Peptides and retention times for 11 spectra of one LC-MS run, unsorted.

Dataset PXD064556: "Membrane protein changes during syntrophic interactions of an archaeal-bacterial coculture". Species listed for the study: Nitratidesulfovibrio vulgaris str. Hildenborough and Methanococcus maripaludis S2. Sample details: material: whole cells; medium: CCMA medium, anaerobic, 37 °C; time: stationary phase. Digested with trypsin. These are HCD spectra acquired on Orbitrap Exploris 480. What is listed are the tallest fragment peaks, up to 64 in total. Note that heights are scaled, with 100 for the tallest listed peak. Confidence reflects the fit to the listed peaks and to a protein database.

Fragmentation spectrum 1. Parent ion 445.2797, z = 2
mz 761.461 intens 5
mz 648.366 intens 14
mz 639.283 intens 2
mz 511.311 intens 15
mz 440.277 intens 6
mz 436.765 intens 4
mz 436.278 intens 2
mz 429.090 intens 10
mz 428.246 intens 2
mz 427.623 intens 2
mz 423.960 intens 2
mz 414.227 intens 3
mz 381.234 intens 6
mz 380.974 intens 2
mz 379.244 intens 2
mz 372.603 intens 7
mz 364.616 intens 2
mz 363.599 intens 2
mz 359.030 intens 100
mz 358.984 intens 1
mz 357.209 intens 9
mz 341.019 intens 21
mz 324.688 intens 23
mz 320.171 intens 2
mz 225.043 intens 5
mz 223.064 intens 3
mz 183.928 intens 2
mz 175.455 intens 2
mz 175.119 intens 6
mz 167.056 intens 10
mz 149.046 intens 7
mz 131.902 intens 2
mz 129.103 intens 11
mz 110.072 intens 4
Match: KLHAHKR
Probability: 99%
Other possibilities: n/a
Peak identities: 324.688 [y5^2], 511.311 [y4], 648.366 [y5], 381.234 [y6^2], 175.119 [y1], 440.277 [y3], 761.461 [y6], 436.765 [parent-NH3^2], 110.072 [imm. H], 379.244 [b3], 436.278 [parent-H2O^2]
Eluted at 5.5 min

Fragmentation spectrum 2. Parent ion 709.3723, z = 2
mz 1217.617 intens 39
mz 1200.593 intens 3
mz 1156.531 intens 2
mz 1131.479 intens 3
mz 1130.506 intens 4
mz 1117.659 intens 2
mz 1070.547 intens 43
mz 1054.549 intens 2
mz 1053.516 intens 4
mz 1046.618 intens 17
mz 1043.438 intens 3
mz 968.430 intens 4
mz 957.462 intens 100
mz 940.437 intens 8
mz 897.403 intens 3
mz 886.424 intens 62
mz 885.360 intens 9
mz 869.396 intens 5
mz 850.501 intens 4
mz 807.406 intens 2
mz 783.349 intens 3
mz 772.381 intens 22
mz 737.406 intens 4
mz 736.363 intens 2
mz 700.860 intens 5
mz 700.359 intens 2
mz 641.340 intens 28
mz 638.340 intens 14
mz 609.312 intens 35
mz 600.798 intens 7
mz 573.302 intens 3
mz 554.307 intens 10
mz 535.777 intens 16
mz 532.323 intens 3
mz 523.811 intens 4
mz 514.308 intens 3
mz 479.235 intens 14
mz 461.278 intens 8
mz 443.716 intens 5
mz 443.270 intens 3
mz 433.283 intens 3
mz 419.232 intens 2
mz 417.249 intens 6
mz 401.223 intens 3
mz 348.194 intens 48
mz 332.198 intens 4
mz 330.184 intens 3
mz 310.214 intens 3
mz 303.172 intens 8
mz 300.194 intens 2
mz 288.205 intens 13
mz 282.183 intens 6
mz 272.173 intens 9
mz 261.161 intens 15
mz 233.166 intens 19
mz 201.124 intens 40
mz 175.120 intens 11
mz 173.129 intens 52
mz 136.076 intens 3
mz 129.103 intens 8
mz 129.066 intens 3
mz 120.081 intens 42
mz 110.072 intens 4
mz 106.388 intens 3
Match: SIFLANMSHEIR
Probability: 99%
Other possibilities: n/a
Peak identities: 957.462 [y8], 886.424 [y7], 173.129 [a2], 348.194 [b3], 1070.547 [y9], 120.081 [imm. F], 201.124 [b2], 1217.617 [y10], 609.312 [y10^2], 641.340 [y5], 772.381 [y6], 233.166 [int. IF-CO], 535.777 [y9^2], 261.161 [int. IF], 479.235 [y8^2], 288.205 [y2], 175.120 [y1], 554.307 [y4], 461.278 [b4], 940.437 [y8-NH3], 600.798 [y10-NH3^2], 417.249 [y3], 443.716 [y7^2], 700.860 [parent-NH3^2], 869.396 [y7-NH3], 110.072 [imm. H], 332.198 [int. FLA], 1053.516 [y9-NH3], 1200.593 [y10-NH3], 433.283 [a4], 514.308 [b5-H2O], 443.270 [b4-H2O], 330.184 [b3-H2O], 700.359 [parent-H2O^2]
Eluted at 28.0 min

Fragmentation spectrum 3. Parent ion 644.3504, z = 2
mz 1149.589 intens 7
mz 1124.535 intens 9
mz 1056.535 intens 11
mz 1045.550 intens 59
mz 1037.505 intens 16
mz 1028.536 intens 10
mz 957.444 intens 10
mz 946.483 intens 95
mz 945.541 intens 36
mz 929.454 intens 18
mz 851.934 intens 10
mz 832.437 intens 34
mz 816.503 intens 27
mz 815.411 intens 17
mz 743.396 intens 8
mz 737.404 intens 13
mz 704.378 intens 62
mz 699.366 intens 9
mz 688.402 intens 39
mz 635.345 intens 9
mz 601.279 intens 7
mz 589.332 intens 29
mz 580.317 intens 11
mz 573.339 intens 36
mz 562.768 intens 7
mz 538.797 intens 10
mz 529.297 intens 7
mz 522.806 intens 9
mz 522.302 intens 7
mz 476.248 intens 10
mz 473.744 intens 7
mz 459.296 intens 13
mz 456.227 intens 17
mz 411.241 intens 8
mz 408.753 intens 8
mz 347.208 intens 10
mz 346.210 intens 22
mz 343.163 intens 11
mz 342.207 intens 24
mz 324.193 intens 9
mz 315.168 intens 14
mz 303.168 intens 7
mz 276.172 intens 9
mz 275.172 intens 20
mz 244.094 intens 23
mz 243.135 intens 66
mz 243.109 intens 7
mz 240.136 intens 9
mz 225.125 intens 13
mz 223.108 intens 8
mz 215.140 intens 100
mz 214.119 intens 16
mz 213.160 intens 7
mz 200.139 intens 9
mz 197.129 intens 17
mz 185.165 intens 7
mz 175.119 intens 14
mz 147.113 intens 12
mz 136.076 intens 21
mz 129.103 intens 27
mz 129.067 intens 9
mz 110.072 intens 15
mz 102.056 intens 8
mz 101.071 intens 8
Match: GADVEKVIEATR
Probability: 99%
Other possibilities: n/a
Peak identities: 688.402 [y6], 945.541 [y8], 589.332 [y5], 816.503 [y7], 244.094 [b3], 175.119 [y1], 315.168 [a4], 580.317 [y10^2], 343.163 [b4], 347.208 [y3], 476.248 [y4], 129.067 [b2], 635.345 [parent-H2O^2], 276.172 [y2], 522.806 [y9^2], 699.366 [b7], 101.071 [a2], 408.753 [y7^2], 102.056 [imm. E]
Probable second peptide in the scan: EIVNQMNLAGAK/2 at m/z 644.34, with 147.113 [y1], 243.135 [b2], 275.172 [y3], 346.210 [y4], 459.296 [y5], 573.339 [y6], 704.378 [y7], 832.437 [y8], 946.483 [y9], 1045.550 [y10]
Eluted at 21.7 min

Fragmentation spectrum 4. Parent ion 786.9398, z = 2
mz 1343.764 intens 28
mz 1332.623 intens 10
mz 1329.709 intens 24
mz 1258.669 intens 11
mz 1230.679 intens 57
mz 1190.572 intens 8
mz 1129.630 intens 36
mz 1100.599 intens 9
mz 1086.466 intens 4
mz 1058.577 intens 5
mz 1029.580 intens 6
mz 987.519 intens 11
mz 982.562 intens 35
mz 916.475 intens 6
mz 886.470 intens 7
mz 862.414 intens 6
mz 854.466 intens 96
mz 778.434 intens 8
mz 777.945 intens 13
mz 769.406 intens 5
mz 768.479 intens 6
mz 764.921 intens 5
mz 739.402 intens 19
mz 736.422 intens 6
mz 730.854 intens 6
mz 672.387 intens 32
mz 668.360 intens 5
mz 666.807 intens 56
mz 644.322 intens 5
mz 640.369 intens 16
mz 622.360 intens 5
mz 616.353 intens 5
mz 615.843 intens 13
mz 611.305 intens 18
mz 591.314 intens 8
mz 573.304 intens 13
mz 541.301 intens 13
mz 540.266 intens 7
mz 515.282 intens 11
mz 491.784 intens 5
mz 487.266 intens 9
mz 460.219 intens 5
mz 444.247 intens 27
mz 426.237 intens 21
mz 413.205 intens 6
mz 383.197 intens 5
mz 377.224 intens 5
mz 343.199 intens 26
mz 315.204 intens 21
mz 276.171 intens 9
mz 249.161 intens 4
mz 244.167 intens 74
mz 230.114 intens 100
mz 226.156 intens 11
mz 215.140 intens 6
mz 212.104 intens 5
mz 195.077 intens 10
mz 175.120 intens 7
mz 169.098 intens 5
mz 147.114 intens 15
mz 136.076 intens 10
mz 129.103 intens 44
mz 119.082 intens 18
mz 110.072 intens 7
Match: TQITFKPIEAEAPK
Probability: 99%
Other possibilities: n/a
Peak identities: 230.114 [b2], 854.466 [y8], 244.167 [y2], 1230.679 [y11], 129.103 [y1-H2O], 1129.630 [b10], 982.562 [y9], 672.387 [y12^2], 1343.764 [y12], 444.247 [b4], 343.199 [b3], 1329.709 [b12], 315.204 [y3], 426.237 [b4-H2O], 739.402 [y7-H2O], 611.305 [int. PIEAEA], 147.114 [y1], 615.843 [y11^2], 573.304 [b5-H2O], 1258.669 [b11], 226.156 [y2-H2O], 515.282 [y5], 276.171 [int. FK], 591.314 [b5], 540.266 [int. PIEAE], 215.140 [int. IT], 644.322 [y6], 212.104 [b2-H2O], 491.784 [y9^2], 169.098 [int. AP]
Eluted at 23.8 min

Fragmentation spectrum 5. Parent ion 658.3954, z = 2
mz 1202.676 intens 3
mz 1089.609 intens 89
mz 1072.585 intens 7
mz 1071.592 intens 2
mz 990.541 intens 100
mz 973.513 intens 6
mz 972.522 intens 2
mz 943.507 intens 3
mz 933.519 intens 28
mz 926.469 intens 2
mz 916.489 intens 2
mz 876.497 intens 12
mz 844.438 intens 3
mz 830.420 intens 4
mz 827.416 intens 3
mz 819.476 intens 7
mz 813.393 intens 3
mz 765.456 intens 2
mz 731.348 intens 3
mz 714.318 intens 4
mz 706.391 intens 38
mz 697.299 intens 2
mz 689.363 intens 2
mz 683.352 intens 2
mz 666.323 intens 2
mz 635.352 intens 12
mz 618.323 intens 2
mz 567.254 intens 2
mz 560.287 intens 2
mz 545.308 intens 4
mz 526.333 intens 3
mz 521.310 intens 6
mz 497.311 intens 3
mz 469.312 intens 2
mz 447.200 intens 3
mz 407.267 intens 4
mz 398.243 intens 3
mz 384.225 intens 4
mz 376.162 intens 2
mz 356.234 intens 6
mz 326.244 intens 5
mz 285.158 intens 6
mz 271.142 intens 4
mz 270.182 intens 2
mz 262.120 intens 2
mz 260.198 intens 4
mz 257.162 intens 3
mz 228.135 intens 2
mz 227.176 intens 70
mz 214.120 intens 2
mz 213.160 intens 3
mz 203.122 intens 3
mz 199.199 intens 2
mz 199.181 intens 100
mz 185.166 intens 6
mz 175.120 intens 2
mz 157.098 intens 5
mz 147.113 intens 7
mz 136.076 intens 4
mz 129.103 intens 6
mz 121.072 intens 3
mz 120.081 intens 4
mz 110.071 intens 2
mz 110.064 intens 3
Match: LIVGGGIANNFIK
Probability: 99%
Other possibilities: n/a
Peak identities: 199.181 [a2], 990.541 [y10], 1089.609 [y11], 227.176 [b2], 706.391 [y6], 933.519 [y9], 876.497 [y8], 635.352 [y5], 819.476 [y7], 147.113 [y1], 1072.585 [y11-NH3], 521.310 [y4], 129.103 [y1-H2O], 285.158 [int. GGGI], 973.513 [y10-NH3], 185.166 [int. IV-CO], 157.098 [int. VG], 326.244 [b3], 120.081 [imm. F], 545.308 [y11^2], 271.142 [int. VGGG], 260.198 [y2], 407.267 [y3], 447.200 [int. ANNF], 213.160 [int. IV], 497.311 [b6], 270.182 [int. IVG], 262.120 [int. NF], 214.120 [int. VGG], 618.323 [y5-NH3], 689.363 [y6-NH3], 469.312 [a6], 228.135 [int. GGI], 916.489 [y9-NH3], 376.162 [int. NNF]
Eluted at 32.8 min

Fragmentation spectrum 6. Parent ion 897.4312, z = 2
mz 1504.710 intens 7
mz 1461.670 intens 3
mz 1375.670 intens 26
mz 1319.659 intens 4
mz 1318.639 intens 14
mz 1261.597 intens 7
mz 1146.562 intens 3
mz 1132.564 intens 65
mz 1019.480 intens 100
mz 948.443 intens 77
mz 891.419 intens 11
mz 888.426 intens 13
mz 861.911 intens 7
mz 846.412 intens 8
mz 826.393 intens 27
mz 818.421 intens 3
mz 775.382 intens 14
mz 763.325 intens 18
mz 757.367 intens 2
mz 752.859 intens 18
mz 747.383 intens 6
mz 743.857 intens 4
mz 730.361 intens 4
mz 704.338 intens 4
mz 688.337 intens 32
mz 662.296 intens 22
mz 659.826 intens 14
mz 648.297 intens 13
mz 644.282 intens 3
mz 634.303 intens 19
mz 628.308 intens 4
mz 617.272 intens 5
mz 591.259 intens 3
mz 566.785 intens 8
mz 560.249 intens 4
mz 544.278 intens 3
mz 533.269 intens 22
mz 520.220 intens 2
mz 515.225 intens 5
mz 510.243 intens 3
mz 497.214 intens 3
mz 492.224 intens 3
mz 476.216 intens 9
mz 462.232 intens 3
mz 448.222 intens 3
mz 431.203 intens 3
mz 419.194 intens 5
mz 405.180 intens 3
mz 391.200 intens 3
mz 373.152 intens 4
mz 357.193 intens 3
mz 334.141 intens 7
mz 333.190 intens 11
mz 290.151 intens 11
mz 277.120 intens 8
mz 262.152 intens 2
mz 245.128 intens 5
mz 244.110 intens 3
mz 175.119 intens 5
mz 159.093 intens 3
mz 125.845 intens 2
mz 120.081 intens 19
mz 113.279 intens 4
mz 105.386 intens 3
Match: AAFEGWLAGKDDAEASR
Probability: 99%
Other possibilities: n/a
Peak identities: 1019.480 [y10], 948.443 [y9], 1132.564 [y11], 688.337 [y13^2], 826.393 [y15^2], 1375.670 [y13], 533.269 [y5], 662.296 [b6], 120.081 [imm. F], 634.303 [a6], 752.859 [y14^2], 763.325 [y7], 775.382 [b7], 1318.639 [y12], 659.826 [y12^2], 648.297 [y6], 888.426 [parent-H2O^2], 290.151 [b3], 891.419 [y8], 333.190 [y3], 476.216 [b5], 846.412 [b8], 566.785 [y11^2], 277.120 [int. FE], 1504.710 [y14], 861.911 [y16^2], 334.141 [int. FEG], 1261.597 [b12], 747.383 [a7], 245.128 [y2-NH3], 175.119 [y1], 419.194 [b4], 743.857 [y14-H2O^2], 373.152 [int. EGW], 448.222 [a5], 244.110 [int. GW], 391.200 [a4], 462.232 [y4], 357.193 [int. GWL], 159.093 [imm. W], 1146.562 [b11], 405.180 [int. AFEG], 510.243 [y10^2], 818.421 [a8], 1461.670 [b14], 644.282 [b6-H2O], 520.220 [int. FEGW], 262.152 [y2], 757.367 [b7-H2O]
Eluted at 27.5 min

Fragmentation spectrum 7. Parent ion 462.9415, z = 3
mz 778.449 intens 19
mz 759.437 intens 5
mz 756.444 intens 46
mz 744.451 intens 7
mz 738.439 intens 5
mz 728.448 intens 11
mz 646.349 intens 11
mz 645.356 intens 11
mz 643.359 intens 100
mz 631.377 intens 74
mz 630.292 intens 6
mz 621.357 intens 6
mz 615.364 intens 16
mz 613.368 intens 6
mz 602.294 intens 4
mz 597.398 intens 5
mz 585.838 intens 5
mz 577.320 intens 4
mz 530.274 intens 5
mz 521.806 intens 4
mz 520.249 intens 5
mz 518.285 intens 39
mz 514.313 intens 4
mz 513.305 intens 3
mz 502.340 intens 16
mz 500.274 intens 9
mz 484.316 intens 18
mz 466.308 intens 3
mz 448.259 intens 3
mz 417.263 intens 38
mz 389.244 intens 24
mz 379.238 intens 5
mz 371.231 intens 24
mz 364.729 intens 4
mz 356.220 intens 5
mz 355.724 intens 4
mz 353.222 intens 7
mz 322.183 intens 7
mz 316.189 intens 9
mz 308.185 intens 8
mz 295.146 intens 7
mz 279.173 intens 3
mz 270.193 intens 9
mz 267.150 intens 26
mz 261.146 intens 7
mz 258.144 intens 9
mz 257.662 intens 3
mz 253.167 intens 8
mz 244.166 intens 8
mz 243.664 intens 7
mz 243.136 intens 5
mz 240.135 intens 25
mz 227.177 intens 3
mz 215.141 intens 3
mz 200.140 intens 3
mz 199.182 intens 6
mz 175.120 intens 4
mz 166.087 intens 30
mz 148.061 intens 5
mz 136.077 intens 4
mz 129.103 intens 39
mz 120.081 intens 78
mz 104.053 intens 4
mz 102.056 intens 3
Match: IRFPELIEKIE
Probability: 99%
Other possibilities: n/a
Peak identities: 643.359 [b5], 120.081 [imm. F], 756.444 [b6], 518.285 [y4], 417.263 [b3], 240.135 [int. EK-H2O], 371.231 [y3-H2O], 389.244 [y3], 484.316 [int. LIEK], 615.364 [a5], 728.448 [a6], 500.274 [y4-H2O], 258.144 [int. EK], 270.193 [b2], 316.189 [y5^2], 253.167 [b2-NH3], 322.183 [b5^2], 744.451 [y6], 261.146 [y2], 199.182 [int. LI-CO], 243.136 [y2-H2O], 148.061 [y1], 738.439 [b6-H2O], 356.220 [int. ELI], 530.274 [int. RFPE], 514.313 [b4], 257.662 [b4^2], 227.177 [int. LI], 102.056 [imm. E]
Eluted at 33.5 min

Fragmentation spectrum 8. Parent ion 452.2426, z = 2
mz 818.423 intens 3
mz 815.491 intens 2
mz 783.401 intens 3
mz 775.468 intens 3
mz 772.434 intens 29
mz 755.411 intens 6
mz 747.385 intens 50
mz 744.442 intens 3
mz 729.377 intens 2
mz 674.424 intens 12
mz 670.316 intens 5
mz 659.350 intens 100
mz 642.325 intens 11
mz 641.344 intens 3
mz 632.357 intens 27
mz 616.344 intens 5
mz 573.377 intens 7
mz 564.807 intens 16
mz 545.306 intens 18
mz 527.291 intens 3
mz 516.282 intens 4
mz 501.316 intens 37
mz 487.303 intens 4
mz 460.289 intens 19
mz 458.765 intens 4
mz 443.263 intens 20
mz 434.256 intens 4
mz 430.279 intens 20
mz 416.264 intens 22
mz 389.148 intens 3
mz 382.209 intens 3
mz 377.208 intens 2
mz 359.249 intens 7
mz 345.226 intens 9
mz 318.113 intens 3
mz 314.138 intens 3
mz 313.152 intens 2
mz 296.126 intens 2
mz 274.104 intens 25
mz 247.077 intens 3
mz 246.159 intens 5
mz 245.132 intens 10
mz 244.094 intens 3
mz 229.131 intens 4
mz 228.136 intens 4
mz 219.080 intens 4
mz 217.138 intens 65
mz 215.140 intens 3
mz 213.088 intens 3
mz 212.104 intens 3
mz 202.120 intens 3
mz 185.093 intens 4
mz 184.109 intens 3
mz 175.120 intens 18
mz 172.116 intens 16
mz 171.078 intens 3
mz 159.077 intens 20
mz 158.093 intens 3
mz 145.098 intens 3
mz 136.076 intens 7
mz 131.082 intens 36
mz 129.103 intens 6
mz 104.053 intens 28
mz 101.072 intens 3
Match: MLNEAGLR
Probability: 99%
Other possibilities: n/a
Peak identities: 659.350 [y6], 217.138 [a2], 772.434 [y7], 104.053 [imm. M], 416.264 [y4], 545.306 [y5], 175.120 [y1], 642.325 [y6-NH3], 245.132 [b2], 345.226 [y3], 755.411 [y7-NH3], 228.136 [int. LN], 244.094 [int. NE], 158.093 [y1-NH3], 641.344 [y6-H2O], 527.291 [y5-H2O]
Probable second peptide in the scan: SADMAALAR/2 at m/z 453.23, with 159.077 [b2], 246.159 [y2], 274.104 [b3], 430.279 [y4], 501.316 [y5], 632.357 [y6], 747.385 [y7], 818.423 [y8]
Eluted at 16.5 min

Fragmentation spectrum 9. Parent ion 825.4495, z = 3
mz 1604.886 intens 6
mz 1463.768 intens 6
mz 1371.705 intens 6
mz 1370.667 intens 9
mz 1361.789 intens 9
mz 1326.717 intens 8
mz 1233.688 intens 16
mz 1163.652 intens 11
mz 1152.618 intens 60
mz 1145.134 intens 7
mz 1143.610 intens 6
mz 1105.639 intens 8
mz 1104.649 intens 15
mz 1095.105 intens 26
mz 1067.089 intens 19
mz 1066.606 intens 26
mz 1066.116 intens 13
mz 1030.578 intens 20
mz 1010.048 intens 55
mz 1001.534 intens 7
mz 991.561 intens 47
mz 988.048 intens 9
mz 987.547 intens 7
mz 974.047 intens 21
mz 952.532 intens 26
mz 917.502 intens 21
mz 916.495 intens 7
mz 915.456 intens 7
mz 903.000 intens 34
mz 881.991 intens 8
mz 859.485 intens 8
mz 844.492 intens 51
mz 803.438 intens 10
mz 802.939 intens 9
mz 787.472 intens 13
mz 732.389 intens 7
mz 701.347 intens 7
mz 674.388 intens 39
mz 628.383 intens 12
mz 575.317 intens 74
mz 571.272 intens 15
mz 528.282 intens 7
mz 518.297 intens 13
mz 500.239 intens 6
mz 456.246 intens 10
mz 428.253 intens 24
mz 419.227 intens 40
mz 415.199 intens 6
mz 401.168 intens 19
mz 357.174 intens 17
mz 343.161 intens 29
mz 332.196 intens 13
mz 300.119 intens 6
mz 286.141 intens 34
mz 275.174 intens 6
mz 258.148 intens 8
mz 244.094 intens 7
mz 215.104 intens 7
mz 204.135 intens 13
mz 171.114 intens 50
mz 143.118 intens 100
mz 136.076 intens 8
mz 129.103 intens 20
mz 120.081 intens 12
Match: AVDGIDVSINEKEIFGLVGVSGAGK
Probability: 99%
Other possibilities: n/a
Peak identities: 143.118 [a2], 575.317 [y7], 1152.618 [y23^2], 1010.048 [y20^2], 844.492 [y10], 171.114 [b2], 991.561 [y11], 419.227 [y5], 674.388 [y8], 903.000 [y18^2], 286.141 [b3], 343.161 [b4], 1095.105 [y22^2], 952.532 [y19^2], 428.253 [a5], 129.103 [y1-H2O], 401.168 [int. DGID], 1233.688 [y13], 1104.649 [y12], 571.272 [b6], 787.472 [y9], 332.196 [y4], 204.135 [y2], 518.297 [y6], 120.081 [imm. F], 456.246 [b5], 803.438 [y16^2 13C], 1361.789 [y14], 802.939 [y16^2], 258.148 [a3], 859.485 [y17^2], 244.094 [int. NE], 1001.534 [y20-NH3^2], 215.104 [int. VD], 1143.610 [y23-H2O^2], 1604.886 [y16], 275.174 [y3]
Eluted at 42.0 min

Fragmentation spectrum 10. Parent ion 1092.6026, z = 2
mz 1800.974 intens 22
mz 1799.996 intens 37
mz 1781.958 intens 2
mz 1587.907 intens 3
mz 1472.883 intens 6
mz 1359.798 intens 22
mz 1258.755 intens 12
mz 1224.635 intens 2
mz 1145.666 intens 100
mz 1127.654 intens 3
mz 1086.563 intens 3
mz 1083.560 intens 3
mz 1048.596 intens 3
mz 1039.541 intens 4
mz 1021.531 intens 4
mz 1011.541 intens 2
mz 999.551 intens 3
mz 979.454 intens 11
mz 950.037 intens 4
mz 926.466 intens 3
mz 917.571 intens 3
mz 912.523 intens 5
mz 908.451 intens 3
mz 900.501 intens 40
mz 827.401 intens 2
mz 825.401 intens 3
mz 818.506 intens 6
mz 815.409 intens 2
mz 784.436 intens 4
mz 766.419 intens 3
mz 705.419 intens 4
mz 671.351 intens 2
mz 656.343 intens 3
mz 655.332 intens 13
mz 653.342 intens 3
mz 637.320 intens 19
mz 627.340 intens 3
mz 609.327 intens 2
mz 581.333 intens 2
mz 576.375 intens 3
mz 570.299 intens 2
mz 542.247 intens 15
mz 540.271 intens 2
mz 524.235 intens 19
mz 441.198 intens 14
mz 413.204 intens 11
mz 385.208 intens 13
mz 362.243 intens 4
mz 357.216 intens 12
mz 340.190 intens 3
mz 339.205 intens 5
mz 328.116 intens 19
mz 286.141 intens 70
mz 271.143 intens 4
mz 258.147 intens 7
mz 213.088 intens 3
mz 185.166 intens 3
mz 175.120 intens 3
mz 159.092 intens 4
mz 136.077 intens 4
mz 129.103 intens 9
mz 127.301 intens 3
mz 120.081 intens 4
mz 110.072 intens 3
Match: GDLVPDDITIPMVLETLKSK
Probability: 99%
Other possibilities: n/a
Peak identities: 1145.666 [y10], 286.141 [b3], 900.501 [y16^2], 1799.996 [y16], 1359.798 [y12], 328.116 [int. PDD], 542.247 [int. PDDIT], 441.198 [int. PDDI], 385.208 [b4], 655.332 [int. PDDITI], 1258.755 [y11], 357.216 [a4], 129.103 [y1-H2O], 258.147 [a3], 818.506 [y7], 1472.883 [y13], 705.419 [y6], 950.037 [y17^2], 1039.541 [b10], 1021.531 [b10-H2O], 362.243 [y3], 576.375 [y5], 1587.907 [y14], 1127.654 [y10-H2O], 825.401 [b8], 213.088 [int. PD], 917.571 [y8], 908.451 [b9-H2O], 1781.958 [y16-H2O], 570.299 [int. PMVLE], 671.351 [int. PMVLET], 1011.541 [a10]
Eluted at 47.1 min

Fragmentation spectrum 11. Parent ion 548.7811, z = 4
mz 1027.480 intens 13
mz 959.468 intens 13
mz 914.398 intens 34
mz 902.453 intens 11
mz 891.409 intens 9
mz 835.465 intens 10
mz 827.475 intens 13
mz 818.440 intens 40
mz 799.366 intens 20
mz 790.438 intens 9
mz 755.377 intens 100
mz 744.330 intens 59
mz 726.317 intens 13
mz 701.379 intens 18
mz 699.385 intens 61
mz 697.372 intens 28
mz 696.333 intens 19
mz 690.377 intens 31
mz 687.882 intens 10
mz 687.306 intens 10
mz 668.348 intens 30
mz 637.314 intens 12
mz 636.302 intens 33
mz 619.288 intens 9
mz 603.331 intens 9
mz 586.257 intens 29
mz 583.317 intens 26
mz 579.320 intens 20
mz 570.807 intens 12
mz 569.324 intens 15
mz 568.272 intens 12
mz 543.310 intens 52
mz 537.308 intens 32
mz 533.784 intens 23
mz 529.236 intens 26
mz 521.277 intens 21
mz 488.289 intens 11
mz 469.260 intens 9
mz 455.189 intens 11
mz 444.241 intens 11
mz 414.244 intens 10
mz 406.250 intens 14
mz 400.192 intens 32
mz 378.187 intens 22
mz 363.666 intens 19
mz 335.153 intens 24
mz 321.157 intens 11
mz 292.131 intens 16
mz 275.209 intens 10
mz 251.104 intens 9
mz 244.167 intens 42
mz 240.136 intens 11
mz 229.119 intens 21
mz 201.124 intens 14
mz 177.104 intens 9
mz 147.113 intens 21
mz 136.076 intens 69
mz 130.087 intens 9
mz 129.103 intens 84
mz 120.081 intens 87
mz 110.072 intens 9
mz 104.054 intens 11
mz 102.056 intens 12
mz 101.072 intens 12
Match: TSHELQKIEVIDYDDMKK
Probability: 99%
Other possibilities: n/a
Peak identities: 129.103 [y1-H2O], 136.076 [imm. Y], 914.398 [y7], 636.302 [y5], 400.192 [y6^2], 697.372 [b12^2], 583.317 [b10^2], 533.784 [b9^2], 147.113 [y1], 521.277 [y4], 799.366 [y6], 696.333 [b6], 406.250 [y3], 1027.480 [y8], 101.072 [imm. Q], 568.272 [b5], 102.056 [imm. E], 104.054 [imm. M], 455.189 [b4], 275.209 [y2], 110.072 [imm. H], 469.260 [b8^2], 130.087 [y1-NH3]
Probable second peptide in the scan: RGDAEGTGFSMYQVK/3 at m/z 549.26, with 529.236 [b5], 537.308 [y4], 586.257 [b6], 668.348 [y5], 687.306 [b7], 744.330 [b8], 755.377 [y6], 902.453 [y7], 959.468 [y8]
Eluted at 21.8 min